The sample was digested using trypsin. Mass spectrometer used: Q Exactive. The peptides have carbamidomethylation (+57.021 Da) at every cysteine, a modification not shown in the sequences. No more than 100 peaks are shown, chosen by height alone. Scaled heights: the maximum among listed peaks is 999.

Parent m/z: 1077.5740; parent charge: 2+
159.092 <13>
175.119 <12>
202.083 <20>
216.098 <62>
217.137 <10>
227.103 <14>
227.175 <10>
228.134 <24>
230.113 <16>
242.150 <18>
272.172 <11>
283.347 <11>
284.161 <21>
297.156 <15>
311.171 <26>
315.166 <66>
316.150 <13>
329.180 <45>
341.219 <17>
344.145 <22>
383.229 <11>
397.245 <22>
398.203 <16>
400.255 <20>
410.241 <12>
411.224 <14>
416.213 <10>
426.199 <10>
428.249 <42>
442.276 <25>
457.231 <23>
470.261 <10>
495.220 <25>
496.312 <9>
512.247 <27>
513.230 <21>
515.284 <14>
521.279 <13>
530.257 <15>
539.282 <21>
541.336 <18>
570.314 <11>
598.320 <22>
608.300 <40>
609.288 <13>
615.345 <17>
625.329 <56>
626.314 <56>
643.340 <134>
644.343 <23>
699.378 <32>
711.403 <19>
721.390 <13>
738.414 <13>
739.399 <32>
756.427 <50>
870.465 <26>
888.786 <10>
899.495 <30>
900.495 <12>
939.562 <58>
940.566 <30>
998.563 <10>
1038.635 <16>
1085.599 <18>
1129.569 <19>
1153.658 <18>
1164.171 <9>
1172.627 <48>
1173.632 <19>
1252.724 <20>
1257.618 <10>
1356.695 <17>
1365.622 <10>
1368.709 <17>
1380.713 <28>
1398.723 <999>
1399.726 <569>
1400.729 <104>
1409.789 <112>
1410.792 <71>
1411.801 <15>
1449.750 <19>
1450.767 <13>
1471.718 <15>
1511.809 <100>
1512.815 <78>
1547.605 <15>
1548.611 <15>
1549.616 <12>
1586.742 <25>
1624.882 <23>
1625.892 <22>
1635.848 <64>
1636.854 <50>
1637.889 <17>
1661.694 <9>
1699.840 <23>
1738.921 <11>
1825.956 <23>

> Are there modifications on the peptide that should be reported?
Nope.

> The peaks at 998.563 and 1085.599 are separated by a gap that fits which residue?
A difference of 87.036 is observed; it matches serine (S), residue mass 87.032.

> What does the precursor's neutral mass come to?
Subtract 1.00728 from the m/z and multiply the result by 2: 2153.133 Da.

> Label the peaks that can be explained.
175.119 (y(1)) | 272.172 (y(2)) | 442.276 (y(4)) | 699.378 (y(7)) | 899.495 (y(9)) | 998.563 (y(10)) | 1085.599 (y(11)) | 1172.627 (y(12)) | 1398.723 (y(14)) | 1511.809 (y(15)) | 1624.882 (y(16)) | 1738.921 (y(17)) | 216.098 (b(2)) | 329.180 (b(3)) | 416.213 (b(4)) | 530.257 (b(5)) | 643.340 (b(6)) | 756.427 (b(7)) | 1825.956 (b(18)) | 1380.713 (y(14)-18) | 311.171 (b(3)-18) | 398.203 (b(4)-18) | 512.247 (b(5)-18) | 513.230 (b(5)-17) | 625.329 (b(6)-18) | 626.314 (b(6)-17) | 738.414 (b(7)-18) | 739.399 (b(7)-17) | 615.345 (a(6)) | 202.083 (int. SN) | 227.103 (int. PE) | 227.175 (int. LI) | 228.134 (int. NL) | 242.150 (int. QL) | 297.156 (int. LSN-18) | 315.166 (int. LSN) | 341.219 (int. NLI) | 428.249 (int. LSNL) | 644.343 (b(6)+i) | 900.495 (y(9)+i) | 1173.632 (y(12)+i) | 1399.726 (y(14)+i) | 1400.729 (y(14)+2i) | 1512.815 (y(15)+i) | 1625.892 (y(16)+i)

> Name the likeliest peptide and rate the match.
SQLSNLIPESSVSIAGELGPR
Match probability: 0.99

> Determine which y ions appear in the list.
y1, y2, y4, y7, y9, y10, y11, y12, y14, y15, y16 and y17.

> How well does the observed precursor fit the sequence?
Calculated m/z 1077.5737 implies an error of +0.3 ppm.

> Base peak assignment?
m/z 1398.723 is labelled y(14), which refers to the last 14 residues (PESSVSIAGELGPR), charge 1+.